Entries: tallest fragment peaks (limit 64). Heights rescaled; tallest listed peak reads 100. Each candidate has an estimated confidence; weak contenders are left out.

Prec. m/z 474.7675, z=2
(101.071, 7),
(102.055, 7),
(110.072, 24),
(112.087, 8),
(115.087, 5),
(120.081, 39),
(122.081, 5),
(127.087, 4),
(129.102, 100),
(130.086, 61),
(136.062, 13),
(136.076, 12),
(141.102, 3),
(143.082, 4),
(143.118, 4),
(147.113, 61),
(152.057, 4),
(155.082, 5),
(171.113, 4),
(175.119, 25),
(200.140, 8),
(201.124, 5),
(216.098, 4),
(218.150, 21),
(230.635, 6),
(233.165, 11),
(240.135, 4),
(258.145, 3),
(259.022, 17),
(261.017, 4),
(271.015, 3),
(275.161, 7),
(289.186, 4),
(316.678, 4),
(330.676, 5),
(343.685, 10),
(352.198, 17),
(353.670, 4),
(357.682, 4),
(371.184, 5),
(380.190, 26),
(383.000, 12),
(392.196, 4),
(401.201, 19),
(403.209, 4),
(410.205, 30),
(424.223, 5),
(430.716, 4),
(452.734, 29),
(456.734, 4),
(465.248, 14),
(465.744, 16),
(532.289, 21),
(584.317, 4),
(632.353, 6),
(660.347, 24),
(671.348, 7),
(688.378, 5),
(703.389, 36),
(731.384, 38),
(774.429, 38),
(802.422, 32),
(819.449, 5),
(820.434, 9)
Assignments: 129.102 = y1-H2O; 147.113 = y1; 130.086 = y1-NH3; 120.081 = immonium F; 731.384 = b6; 774.429 = a7; 703.389 = a6; 802.422 = b7; 660.347 = b5; 218.150 = y2; 532.289 = b4; 233.165 = a2; 200.140 = y2-H2O; 112.087 = immonium R-NH3; 101.071 = immonium Q; 671.348 = y6-NH3; 632.353 = a5; 688.378 = y6; 201.124 = y2-NH3; 330.676 = b5²⁺; 289.186 = y3; 357.682 = b6-NH3²⁺
Putative peptide: FLRDQAAK (prob. 0.99)
Modified residues: none; Calculated mass: 947.5189 Da; Error: +1.7 ppm; Share of listed intensity explained: 58%; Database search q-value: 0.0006; Order taken from the database: F1-L2, R3-D4

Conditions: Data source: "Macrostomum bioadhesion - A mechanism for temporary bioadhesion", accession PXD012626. The sample comes from Macrostomum lignano. Sample conditions: strain: DV1. Proteolysis: trypsin. Run on Q Exactive, fragmented with HCD.